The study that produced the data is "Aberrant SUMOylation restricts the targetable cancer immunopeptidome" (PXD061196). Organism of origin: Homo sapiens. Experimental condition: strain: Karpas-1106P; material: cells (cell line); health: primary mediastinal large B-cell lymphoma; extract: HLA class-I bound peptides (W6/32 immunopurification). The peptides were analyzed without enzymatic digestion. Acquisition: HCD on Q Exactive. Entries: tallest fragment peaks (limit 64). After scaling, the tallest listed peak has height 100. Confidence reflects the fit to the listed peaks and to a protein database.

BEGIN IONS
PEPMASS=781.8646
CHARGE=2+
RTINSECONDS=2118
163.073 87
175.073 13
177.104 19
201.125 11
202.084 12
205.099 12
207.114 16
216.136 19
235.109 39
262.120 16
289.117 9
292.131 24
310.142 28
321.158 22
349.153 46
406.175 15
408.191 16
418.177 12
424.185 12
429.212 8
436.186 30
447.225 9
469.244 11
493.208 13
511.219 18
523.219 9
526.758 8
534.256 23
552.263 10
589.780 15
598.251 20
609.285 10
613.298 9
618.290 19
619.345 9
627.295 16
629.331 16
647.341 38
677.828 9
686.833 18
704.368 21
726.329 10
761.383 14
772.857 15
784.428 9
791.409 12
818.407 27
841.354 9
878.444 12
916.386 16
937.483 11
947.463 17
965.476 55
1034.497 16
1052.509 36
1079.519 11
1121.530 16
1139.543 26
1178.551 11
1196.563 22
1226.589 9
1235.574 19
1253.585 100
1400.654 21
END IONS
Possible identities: {"SSSKGSLGGGFSSGGFSG": 0.99}
Calculated monoisotopic mass: 1561.7009 Da
Precursor mass error: +8.8 ppm
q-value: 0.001
From protein: Keratin, type I cytoskeletal 10 (KRT10, P13645)
Protein's organism: Homo sapiens
Order taken from the database: S3-G5, S17-G18
Ions assigned: 163.073 y2, 175.073 b2, 177.104 internal-GF-CO, 201.125 internal-SL, 202.084 internal-SGG, 205.099 internal-GF, 207.114 internal-FS-CO, 216.136 internal-SK, 235.109 internal-FS, 262.120 internal-GGF, 289.117 internal-SSGG, 292.131 y3-H2O, 310.142 y3, 349.153 y4-H2O, 406.175 y5-H2O, 424.185 y5, 429.212 b5-H2O, 447.225 b5, 493.208 y6-H2O, 511.219 y6, 526.758 b12++, 534.256 b6, 589.780 b14-H2O++, 598.251 y7, 618.290 b15-H2O++, 619.345 a7, 627.295 b15++, 629.331 b7-H2O, 647.341 b7, 704.368 b8, 761.383 b9, 772.857 parent-H2O++, 818.407 b10, 841.354 y10-H2O, 916.386 y11, 937.483 a11, 947.463 b11-H2O, 965.476 b11, 1034.497 b12-H2O, 1052.509 b12, 1121.530 b13-H2O, 1139.543 b13, 1178.551 b14-H2O, 1196.563 b14, 1235.574 b15-H2O, 1253.585 b15, 1400.654 b16